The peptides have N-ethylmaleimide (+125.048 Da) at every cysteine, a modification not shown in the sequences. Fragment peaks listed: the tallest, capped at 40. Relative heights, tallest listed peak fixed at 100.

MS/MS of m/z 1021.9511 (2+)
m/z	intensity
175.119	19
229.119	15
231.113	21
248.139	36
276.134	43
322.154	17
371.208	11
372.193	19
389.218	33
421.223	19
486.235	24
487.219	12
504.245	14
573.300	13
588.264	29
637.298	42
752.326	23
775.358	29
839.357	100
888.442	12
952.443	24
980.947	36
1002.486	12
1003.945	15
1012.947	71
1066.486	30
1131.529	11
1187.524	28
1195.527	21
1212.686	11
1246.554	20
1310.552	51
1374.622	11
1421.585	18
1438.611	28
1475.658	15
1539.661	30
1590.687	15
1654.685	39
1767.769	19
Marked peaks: 175.119 is y1 +R | 322.154 is y2 +M(ox) | 421.223 is y3 +V | 637.298 is y5 +SE | 752.326 is y6 +D | 839.357 is y7 +S | 952.443 is y8 +I | 1066.486 is y9 +N | 1195.527 is y10 +E | 1310.552 is y11 +D | 1438.611 is y12 +Q | 1539.661 is y13 +T | 1654.685 is y14 +D | 1767.769 is y15 +L | 276.134 is b2 +QF | 389.218 is b3 +L | 504.245 is b4 +D | 573.300 is y5-CH4SO | 775.358 is y7-CH4SO | 888.442 is y8-CH4SO | 1002.486 is y9-CH4SO | 1131.529 is y10-CH4SO | 1246.554 is y11-CH4SO | 1374.622 is y12-CH4SO | 1421.585 is y12-NH3 | 1475.658 is y13-CH4SO | 1590.687 is y14-CH4SO | 371.208 is b3-H2O | 372.193 is b3-NH3 | 486.235 is b4-H2O | 487.219 is b4-NH3 | 588.264 is b5-NH3 | 1187.524 is b10-NH3 | 248.139 is a2 | 1012.947 is precursor-H2O^2+ | 229.119 is LD internal
Call: QFLDTQDENISDSEVM(ox)R (secure, 99%)
PTMs: oxidation on M16
Theoretical neutral mass: 2041.8899 Da
Explained intensity: 92%
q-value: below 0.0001
Species: Drosophila melanogaster

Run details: The analysed material came from Drosophila melanogaster. The sample: strain: S2R+; material: cells; genotype: control knockdown (lacZ dsRNA). The digest was prepared with trypsin. Peptides were fragmented with HCD and the spectra were recorded on Q Exactive Plus.